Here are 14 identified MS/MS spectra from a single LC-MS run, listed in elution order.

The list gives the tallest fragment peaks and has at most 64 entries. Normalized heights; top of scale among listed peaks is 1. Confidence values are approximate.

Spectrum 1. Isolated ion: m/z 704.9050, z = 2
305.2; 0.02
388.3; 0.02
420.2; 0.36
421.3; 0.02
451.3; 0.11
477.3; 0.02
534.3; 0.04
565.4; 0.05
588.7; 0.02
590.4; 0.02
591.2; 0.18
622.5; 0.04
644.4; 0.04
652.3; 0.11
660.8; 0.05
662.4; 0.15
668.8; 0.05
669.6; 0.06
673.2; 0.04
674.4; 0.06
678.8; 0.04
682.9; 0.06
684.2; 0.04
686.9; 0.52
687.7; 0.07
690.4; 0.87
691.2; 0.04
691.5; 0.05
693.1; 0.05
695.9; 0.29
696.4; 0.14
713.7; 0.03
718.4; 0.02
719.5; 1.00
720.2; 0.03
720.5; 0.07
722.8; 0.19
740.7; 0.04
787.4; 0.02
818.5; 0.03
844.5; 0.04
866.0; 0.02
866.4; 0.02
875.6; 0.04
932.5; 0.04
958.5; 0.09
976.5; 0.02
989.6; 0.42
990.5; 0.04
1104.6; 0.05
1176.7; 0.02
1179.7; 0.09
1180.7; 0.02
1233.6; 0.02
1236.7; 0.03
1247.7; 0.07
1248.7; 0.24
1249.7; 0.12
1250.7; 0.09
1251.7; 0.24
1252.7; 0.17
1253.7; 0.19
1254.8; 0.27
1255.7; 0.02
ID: [TMTpro]-DGGGVPGNK[TMTpro], probability 99%
Formula: C48[13C]14H103N13[15N]4O19
Mass error: -0.9 ppm
Bonds covered: 8 of 8
Residues whose order the peaks leave open: none
Identified fragments:
y1 451.3
y2 565.4
y3 622.5
y4 719.5
y5 818.5
y6 875.6
y7 932.5
y8 989.6
b1 420.2
b2 477.3
b3 534.3
b4 591.2
b5 690.4
b6 787.4
b7 844.5
b8 958.5
a5 662.4
precursor-H2O^2+ 695.9
b1 13C 421.3
y8 13C 990.5

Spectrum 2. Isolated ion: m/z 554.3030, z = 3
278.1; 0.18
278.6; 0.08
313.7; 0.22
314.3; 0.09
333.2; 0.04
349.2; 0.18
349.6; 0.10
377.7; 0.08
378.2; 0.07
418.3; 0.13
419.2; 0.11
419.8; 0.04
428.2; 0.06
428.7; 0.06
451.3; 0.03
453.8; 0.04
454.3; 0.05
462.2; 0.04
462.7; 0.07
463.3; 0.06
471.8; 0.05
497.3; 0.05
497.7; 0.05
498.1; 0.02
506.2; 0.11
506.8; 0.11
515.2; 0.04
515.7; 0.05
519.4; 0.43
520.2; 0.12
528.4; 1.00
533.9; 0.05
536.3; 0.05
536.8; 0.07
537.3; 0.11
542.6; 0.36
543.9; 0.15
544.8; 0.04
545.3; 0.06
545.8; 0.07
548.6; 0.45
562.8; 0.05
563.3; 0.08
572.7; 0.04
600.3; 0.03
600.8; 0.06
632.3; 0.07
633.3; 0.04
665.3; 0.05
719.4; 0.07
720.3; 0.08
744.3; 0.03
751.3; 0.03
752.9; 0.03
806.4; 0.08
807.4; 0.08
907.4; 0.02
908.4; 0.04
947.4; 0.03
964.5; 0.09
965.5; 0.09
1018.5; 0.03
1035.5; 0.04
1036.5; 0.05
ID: [TMTpro]-LHAAGTSSLGEGTR, probability 99%
Formula: C63[13C]7H118N20[15N]2O24
Mass error: +0.4 ppm
Bonds covered: 11 of 13
Residues whose order the peaks leave open: G12-R14
Identified fragments:
y3 333.2
y4 462.2
y5 519.4
y6 632.3
y7 719.4
y8 806.4
y9 907.4
y9^2+ 454.3
y10 964.5
y11 1035.5
b1 418.3
b2^2+ 278.1
b3^2+ 313.7
b4^2+ 349.2
b5^2+ 377.7
b7^2+ 471.8
b10^2+ 600.3
b2-H2O 537.3
b8-H2O^2+ 506.2
precursor-H2O^3+ 548.6
y5 13C 520.2
y6 13C 633.3

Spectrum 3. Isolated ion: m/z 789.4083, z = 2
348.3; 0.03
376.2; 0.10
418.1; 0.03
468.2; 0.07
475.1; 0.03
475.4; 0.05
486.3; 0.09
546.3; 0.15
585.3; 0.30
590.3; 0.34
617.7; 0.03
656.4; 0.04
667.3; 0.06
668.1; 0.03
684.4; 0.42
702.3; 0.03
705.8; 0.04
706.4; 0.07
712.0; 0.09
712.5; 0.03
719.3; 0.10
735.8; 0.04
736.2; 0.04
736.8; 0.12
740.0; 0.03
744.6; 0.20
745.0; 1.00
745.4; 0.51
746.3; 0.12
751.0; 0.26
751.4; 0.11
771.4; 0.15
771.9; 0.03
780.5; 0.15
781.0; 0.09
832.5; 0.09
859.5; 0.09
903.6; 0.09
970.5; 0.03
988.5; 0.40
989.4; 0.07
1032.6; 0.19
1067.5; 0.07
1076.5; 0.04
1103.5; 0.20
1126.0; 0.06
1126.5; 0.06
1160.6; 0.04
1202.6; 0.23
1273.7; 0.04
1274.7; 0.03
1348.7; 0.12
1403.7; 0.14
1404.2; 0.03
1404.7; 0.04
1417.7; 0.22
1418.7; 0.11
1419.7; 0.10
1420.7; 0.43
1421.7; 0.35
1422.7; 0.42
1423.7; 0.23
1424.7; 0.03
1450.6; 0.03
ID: [TMTpro]-AVDEIAEQNER, probability 99%
Formula: C59[13C]7H109N17[15N]2O25
Mass error: +0.2 ppm
Bonds covered: 9 of 10
Residues whose order the peaks leave open: N9-E10
Identified fragments:
y3 418.1
y4 546.3
y6 746.3
y7 859.5
y8 988.5
y9 1103.5
y10 1202.6
b1 376.2
b2 475.4
b3 590.3
b4 719.3
b5 832.5
b6 903.6
b7 1032.6
b8 1160.6
b10 1403.7
y8-H2O 970.5
a1 348.3
precursor-H2O^2+ 780.5
y8 13C 989.4

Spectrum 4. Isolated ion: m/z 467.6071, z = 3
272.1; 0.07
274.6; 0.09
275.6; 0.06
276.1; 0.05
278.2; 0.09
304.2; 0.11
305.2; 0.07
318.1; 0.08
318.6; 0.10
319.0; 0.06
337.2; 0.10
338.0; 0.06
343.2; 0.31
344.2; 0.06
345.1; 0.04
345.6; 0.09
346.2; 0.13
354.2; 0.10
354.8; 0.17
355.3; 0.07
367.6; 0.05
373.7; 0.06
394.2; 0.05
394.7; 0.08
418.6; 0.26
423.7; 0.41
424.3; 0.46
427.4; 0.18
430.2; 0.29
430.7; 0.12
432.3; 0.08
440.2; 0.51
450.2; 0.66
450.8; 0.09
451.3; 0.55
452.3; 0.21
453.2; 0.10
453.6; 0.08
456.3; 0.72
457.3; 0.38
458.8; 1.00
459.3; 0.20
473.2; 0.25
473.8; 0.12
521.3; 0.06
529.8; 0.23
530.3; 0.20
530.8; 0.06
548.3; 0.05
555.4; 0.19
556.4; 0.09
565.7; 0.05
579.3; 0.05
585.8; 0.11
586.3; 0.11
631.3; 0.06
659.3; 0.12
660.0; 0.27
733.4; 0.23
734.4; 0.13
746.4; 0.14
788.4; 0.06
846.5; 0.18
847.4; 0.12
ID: [TMTpro]-TDPDLVLAPR, probability 90%
Formula: C56[13C]7H106N14[15N]2O19
Mass error: -0.1 ppm
Bonds covered: 6 of 9
Residues whose order the peaks leave open: T1-D2, P3-D4, P9-R10
Identified fragments:
y2 272.1
y3 343.2
y4 456.3
y5 555.4
y5^2+ 278.2
b2 521.3
b4 733.4
b5 846.5
b5^2+ 423.7
b6^2+ 473.2
b7^2+ 529.8
y5 13C 556.4
b4 13C 734.4
b5 13C 847.4

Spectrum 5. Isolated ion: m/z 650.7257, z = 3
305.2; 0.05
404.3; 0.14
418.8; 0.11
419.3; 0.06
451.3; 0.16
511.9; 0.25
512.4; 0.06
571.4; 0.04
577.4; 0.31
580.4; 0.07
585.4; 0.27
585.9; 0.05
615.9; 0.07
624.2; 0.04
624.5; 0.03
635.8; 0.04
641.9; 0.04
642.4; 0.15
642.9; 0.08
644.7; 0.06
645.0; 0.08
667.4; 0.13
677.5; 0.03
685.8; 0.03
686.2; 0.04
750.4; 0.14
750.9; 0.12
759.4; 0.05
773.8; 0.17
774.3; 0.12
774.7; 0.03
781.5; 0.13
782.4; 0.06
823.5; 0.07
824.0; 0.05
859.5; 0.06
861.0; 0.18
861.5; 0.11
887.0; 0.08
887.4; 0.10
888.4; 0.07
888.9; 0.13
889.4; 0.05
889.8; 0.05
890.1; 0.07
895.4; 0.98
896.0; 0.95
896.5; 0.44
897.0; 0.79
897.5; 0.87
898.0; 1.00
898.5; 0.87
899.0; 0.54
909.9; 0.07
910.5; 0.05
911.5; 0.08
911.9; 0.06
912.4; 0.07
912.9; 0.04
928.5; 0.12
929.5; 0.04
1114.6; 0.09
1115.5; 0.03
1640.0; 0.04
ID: [TMTpro]-VK[TMTpro]WFNSEK[TMTpro], probability 90%
Formula: C73[13C]21H147N15[15N]6O22
Mass error: -0.2 ppm
Bonds covered: 7 of 7
Residues whose order the peaks leave open: none
Identified fragments:
y1 451.3
y2 580.4
y3 667.4
y4 781.5
y5 928.5
y6 1114.6
y7^2+ 773.8
b1 404.3
b2^2+ 418.8
b3^2+ 511.9
b4^2+ 585.4
b5^2+ 642.4
b6^2+ 685.8
b7^2+ 750.4
y5-H2O 910.5
y5-NH3 911.5
precursor-H2O^3+ 645.0
y4 13C 782.4
y5 13C 929.5
y6 13C 1115.5

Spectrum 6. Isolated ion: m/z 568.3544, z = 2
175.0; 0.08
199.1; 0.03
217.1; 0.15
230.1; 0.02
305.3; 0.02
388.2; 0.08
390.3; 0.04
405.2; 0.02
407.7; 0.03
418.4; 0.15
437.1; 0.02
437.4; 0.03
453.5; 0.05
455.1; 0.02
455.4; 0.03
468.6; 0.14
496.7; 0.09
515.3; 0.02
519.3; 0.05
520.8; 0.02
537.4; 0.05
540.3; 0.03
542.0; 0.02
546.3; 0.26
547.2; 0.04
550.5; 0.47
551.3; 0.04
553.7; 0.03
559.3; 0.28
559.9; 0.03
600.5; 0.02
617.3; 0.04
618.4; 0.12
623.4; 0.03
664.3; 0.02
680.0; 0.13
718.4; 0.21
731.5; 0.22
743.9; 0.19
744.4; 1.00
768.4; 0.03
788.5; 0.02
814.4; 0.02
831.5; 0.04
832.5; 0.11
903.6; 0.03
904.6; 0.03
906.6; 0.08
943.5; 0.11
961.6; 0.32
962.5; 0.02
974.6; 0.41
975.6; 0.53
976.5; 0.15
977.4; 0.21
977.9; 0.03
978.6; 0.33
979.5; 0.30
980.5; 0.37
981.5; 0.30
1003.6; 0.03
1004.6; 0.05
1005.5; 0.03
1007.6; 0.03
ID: [TMTpro]-LTVLTER, probability 99%
Formula: C44[13C]7H91N11[15N]2O15
Mass error: +0.8 ppm
Bonds covered: 6 of 6
Residues whose order the peaks leave open: none
Identified fragments:
y1 175.0
y3 405.2
y5 617.3
y6 718.4
b1 418.4
b2 519.3
b3 618.4
b4 731.5
b5 832.5
b6 961.6
y3-NH3 388.2
b3-H2O 600.5
a1 390.3
precursor-H2O^2+ 559.3
b6 13C 962.5

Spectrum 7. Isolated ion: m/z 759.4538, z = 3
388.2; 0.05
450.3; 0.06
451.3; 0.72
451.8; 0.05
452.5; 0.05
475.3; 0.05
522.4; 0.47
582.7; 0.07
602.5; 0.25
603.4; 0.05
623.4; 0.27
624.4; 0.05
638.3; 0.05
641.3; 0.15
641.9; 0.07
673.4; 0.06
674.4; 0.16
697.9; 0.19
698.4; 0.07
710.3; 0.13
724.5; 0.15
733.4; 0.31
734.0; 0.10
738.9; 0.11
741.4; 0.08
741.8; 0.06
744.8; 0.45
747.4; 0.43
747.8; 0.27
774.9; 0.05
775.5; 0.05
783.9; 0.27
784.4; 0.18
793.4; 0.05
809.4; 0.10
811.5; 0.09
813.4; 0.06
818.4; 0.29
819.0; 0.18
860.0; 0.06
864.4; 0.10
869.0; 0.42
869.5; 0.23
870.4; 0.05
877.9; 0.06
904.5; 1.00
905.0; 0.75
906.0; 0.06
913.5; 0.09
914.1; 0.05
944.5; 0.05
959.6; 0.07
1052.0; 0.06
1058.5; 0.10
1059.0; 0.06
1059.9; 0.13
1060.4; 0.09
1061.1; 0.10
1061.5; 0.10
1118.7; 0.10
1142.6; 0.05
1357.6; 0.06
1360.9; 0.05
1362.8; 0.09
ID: [TMTpro]-ALIPNGPGSAVLATSTAK[TMTpro], probability 90%
Formula: C89[13C]14H176N22[15N]4O30
Mass error: -0.0 ppm
Bonds covered: 9 of 17
Residues whose order the peaks leave open: A1-I3, P4-N5, G6-V11
Identified fragments:
y1 451.3
y2 522.4
y3 623.4
y4 710.3
y5 811.5
b3 602.5
b5 813.4
b11^2+ 641.3
b12^2+ 697.9
b13^2+ 733.4
b14^2+ 783.9
b16^2+ 877.9
b17^2+ 913.5
y5-H2O 793.4
b13-H2O^2+ 724.5
b14-H2O^2+ 774.9
b15-H2O^2+ 818.4
b16-H2O^2+ 869.0
b17-H2O^2+ 904.5
b3 13C 603.4
y3 13C 624.4

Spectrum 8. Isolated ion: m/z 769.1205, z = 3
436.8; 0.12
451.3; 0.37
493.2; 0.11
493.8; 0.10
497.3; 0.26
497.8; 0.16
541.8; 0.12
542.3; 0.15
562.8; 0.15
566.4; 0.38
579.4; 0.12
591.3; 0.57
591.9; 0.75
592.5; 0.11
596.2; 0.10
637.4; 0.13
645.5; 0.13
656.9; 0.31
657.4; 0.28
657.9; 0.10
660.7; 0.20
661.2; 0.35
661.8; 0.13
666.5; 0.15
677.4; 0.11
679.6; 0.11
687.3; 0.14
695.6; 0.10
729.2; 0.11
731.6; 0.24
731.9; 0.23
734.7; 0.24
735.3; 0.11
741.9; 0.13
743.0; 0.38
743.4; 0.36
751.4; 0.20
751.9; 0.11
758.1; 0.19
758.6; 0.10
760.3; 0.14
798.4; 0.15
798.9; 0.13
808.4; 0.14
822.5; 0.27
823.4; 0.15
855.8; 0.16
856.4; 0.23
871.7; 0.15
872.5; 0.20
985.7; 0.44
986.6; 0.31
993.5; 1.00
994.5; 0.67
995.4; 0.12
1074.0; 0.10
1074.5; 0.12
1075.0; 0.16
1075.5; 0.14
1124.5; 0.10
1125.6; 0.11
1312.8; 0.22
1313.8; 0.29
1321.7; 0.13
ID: [TMTpro]-AVAVLLNPVMPETSQK[TMTpro], probability 99%
Formula: C91[13C]14H179N21[15N]4O29S
Mass error: +1.1 ppm
Bonds covered: 9 of 15
Residues whose order the peaks leave open: A1-V4, L6-N7, P11-T13
Identified fragments:
y1 451.3
y2 579.4
y3 666.5
y6 993.5
y6^2+ 497.3
y7 1124.5
y7^2+ 562.8
y9^2+ 661.2
b4 645.5
b5 758.6
b7 985.7
b8^2+ 541.8
b9^2+ 591.9
b10 1312.8
b10^2+ 656.9
b6 or y13-H2O^2+ 871.7
b7 13C 986.6
y6 13C 994.5

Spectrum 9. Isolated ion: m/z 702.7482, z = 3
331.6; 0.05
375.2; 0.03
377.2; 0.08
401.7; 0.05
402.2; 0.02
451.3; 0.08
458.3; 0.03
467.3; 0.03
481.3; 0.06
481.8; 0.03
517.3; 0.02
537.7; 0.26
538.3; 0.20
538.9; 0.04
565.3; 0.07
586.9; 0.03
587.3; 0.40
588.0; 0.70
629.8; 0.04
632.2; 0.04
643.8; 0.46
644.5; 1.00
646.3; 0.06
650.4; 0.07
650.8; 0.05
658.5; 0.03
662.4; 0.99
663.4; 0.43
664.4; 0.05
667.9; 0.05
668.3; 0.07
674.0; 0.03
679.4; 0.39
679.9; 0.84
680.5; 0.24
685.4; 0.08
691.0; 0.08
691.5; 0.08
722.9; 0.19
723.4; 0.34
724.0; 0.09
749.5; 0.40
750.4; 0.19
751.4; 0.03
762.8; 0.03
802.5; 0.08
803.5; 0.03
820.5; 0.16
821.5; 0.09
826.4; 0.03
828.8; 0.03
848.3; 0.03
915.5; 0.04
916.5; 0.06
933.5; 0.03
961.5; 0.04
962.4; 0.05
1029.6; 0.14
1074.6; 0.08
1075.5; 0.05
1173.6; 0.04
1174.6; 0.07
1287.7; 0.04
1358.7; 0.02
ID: [TMTpro]-ADELDLIVIASPNK[TMTpro], probability 99%
Formula: C82[13C]14H162N18[15N]4O29
Mass error: -0.1 ppm
Bonds covered: 9 of 13
Residues whose order the peaks leave open: A1-D5
Identified fragments:
y1 451.3
y2 565.3
y3 662.4
y4 749.5
y4^2+ 375.2
y5 820.5
y6 933.5
y6^2+ 467.3
y9^2+ 629.8
b5 848.3
b6 961.5
b7 1074.6
b7^2+ 537.7
b8 1173.6
b8^2+ 587.3
b9^2+ 643.8
b10^2+ 679.9
b11^2+ 723.4
y5-H2O 802.5
y6-H2O 915.5
y6-NH3 916.5
y3 13C 663.4
y4 13C 750.4
y5 13C 821.5
b7 13C 1075.5

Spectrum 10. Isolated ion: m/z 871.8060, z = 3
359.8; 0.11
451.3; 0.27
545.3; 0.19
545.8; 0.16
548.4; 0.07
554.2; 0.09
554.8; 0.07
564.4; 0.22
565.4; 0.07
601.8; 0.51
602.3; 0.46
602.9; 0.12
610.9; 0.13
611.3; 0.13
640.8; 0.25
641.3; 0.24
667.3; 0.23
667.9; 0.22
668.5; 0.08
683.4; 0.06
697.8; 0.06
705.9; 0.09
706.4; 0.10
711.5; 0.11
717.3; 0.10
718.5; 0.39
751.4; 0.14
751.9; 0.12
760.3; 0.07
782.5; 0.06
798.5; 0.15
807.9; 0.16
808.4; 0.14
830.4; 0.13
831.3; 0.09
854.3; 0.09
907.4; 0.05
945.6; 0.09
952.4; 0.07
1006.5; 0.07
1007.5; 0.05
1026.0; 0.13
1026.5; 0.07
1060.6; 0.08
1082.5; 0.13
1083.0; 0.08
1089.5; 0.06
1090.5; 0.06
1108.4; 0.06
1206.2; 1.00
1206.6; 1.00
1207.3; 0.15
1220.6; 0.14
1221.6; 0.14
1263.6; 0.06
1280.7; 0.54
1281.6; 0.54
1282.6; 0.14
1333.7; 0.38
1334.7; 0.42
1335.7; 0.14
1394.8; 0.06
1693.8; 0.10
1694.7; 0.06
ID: [TMTpro]-GPDGEFVTLLPDGGGDAFLK[TMTpro], probability 90%
Formula: C107[13C]14H187N23[15N]4O36
Mass error: -0.8 ppm
Bonds covered: 10 of 19
Residues whose order the peaks leave open: G1-E5, T8-L9, P11-G14, G15-D16
Identified fragments:
y1 451.3
y2 564.4
y3 711.5
y4 782.5
y10 1280.7
y10^2+ 640.8
y11^2+ 697.8
y14^2+ 854.3
b5 760.3
b6 907.4
b7 1006.5
b9 1220.6
b9^2+ 610.9
b10 1333.7
b10^2+ 667.3
b14^2+ 830.4
b17^2+ 952.4
b18^2+ 1026.0
b19^2+ 1082.5
y10-NH3 1263.6
b8-H2O 1089.5
y2 13C 565.4
b7 13C 1007.5
y10 13C 1281.6

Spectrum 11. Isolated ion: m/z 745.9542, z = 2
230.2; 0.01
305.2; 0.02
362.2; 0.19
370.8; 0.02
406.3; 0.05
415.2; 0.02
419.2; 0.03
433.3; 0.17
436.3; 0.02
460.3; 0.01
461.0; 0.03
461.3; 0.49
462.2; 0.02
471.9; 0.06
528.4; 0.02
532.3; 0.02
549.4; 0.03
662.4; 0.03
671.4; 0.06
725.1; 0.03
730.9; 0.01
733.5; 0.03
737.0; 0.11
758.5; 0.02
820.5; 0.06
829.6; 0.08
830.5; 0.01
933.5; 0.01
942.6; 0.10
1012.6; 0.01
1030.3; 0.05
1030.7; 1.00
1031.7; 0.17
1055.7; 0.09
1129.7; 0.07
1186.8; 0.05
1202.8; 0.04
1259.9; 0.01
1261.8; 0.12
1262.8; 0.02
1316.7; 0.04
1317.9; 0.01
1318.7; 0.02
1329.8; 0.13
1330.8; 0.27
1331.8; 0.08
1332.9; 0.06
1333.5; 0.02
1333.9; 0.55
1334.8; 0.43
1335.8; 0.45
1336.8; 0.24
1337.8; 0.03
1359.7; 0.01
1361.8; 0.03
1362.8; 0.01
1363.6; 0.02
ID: [TMTpro]-GVPISAILFGGR, probability 99%
Formula: C63[13C]7H116N16[15N]2O17
Mass error: -0.2 ppm
Bonds covered: 10 of 11
Residues whose order the peaks leave open: P3-I4
Identified fragments:
y4 436.3
y5 549.4
y6 662.4
y7 733.5
y8 820.5
y10 1030.7
y11 1129.7
b1 362.2
b2 461.3
b4 671.4
b5 758.5
b6 829.6
b7 942.6
b8 1055.7
b9 1202.8
b10 1259.9
b11 1316.7
y4-NH3 419.2
y5-NH3 532.3
y10-H2O 1012.6
a2 433.3
precursor-H2O^2+ 737.0
b2 13C 462.2
b6 13C 830.5
y10 13C 1031.7
b11 13C 1317.9

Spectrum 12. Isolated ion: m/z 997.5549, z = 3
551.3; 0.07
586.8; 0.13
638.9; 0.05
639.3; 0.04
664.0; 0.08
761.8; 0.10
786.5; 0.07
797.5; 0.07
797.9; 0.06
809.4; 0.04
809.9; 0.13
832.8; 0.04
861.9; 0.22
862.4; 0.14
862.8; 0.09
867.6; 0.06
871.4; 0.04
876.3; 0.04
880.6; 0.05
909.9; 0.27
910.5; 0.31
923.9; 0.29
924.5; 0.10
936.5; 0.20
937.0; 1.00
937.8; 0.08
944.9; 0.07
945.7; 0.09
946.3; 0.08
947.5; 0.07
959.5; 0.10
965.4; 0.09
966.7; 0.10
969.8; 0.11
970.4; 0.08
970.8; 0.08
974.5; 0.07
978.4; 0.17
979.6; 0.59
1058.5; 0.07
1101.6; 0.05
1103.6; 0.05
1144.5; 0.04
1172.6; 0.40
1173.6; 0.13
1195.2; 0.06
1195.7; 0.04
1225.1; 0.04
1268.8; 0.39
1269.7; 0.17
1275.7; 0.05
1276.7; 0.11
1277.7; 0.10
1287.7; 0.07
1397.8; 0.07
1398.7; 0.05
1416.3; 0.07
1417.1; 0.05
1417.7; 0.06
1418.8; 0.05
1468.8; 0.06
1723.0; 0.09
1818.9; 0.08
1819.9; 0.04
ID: [TMTpro]-RPTWNAAAPGPVAEPLVEEVVSQLR, probability 90%
Formula: C128[13C]7H217N35[15N]2O39
Mass error: +4.0 ppm
Bonds covered: 9 of 24
Residues whose order the peaks leave open: R1-A7, P9-G10, P11-V12, P15-L16, E18-V20, V21-R25
Identified fragments:
y8 959.5
y9 1058.5
y11 1268.8
y12 1397.8
y13 1468.8
y15^2+ 832.8
y17 1818.9
y17^2+ 909.9
y18^2+ 945.7
b7 1101.6
b7^2+ 551.3
b8 1172.6
b10^2+ 664.0
b12^2+ 761.8
b13^2+ 797.5
b14 1723.0
b14^2+ 862.4
b20^2+ 1195.2
y18-H2O^2+ 936.5
b8^2+ or y10^2+ 586.8
b8 13C 1173.6
y12 13C 1398.7

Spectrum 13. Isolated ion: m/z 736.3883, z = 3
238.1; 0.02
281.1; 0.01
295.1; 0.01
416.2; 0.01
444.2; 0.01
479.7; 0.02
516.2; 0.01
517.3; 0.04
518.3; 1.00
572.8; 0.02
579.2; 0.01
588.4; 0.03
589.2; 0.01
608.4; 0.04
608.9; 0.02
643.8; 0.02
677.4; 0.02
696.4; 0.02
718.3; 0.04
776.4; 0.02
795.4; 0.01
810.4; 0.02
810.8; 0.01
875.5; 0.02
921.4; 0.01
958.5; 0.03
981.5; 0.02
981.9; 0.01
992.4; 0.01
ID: [TMTpro]-NVANLAAWAADAFGDGLAR, probability 90%
Formula: C92[13C]7H152N26[15N]2O29
Mass error: -1.1 ppm
Bonds covered: 6 of 18
Residues whose order the peaks leave open: N1-V2, A3-A7, D11-F13, G14-R19
Identified fragments:
y6 588.4
y9 921.4
y10 992.4
b2 518.3
b7 958.5
b8^2+ 572.8
b9^2+ 608.4
b10^2+ 643.8
y7-NH3 718.3

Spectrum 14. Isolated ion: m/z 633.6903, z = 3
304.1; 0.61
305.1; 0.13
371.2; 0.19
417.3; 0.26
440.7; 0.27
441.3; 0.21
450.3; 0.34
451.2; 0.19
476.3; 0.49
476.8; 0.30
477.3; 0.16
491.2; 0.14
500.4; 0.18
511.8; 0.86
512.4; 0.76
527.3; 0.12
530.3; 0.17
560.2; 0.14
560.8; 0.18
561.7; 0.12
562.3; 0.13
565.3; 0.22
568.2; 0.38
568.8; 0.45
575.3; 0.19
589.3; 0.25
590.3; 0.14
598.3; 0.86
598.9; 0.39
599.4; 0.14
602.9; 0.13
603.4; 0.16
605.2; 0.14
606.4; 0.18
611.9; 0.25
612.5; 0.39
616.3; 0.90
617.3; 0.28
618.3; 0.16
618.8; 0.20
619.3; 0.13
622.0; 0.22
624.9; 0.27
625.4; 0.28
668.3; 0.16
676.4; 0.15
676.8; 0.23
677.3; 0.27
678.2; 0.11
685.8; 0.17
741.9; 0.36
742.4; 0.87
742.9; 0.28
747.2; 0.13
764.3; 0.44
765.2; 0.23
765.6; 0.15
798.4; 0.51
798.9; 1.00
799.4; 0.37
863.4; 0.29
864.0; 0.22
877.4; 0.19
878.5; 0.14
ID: [TMTpro]-VALYEAALSM[Oxidation]LLER, probability 90%
Formula: C79[13C]7H144N18[15N]2O25S
Mass error: -0.9 ppm
Bonds covered: 6 of 13
Residues whose order the peaks leave open: V1-A7, E13-R14
Identified fragments:
y2 304.1
y3 417.3
y4 530.3
y5 677.3
y6 764.3
y7 877.4
b7^2+ 511.8
b8^2+ 568.8
b9^2+ 611.9
b11^2+ 742.4
b12^2+ 798.9
y5 13C 678.2
y6 13C 765.2

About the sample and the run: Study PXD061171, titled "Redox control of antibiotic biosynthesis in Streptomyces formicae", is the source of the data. Sample from Streptomyces formicae. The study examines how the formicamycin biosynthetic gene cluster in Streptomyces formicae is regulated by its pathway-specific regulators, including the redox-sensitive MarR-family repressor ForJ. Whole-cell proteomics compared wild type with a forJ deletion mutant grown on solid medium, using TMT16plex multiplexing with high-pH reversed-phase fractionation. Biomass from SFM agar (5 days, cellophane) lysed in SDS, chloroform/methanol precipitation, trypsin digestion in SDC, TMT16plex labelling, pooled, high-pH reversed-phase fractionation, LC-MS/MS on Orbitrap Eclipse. Sample conditions: material: whole-cell biomass; medium: SFM agar; time: 5 days growth. enzyme=trypsin. Data were collected with CID fragmentation on Orbitrap Eclipse. Expect fragment mass errors of up to 0.5 m/z.